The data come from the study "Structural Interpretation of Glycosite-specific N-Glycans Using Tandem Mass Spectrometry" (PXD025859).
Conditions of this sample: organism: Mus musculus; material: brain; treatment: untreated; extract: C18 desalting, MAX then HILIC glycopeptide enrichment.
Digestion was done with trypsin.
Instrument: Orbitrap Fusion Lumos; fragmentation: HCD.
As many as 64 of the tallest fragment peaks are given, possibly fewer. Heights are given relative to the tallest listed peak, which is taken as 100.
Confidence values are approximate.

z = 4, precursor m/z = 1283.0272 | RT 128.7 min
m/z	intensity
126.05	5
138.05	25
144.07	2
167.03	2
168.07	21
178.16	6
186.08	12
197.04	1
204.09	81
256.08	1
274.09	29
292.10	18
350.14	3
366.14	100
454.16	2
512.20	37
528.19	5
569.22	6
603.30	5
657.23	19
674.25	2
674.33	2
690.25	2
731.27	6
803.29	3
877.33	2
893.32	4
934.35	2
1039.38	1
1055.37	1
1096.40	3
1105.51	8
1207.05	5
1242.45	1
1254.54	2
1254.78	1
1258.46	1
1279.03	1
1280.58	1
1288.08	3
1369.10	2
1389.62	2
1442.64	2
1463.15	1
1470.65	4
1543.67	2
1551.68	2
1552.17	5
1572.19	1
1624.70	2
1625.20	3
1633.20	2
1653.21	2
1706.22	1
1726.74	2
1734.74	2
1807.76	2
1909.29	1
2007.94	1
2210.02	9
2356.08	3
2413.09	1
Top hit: not identified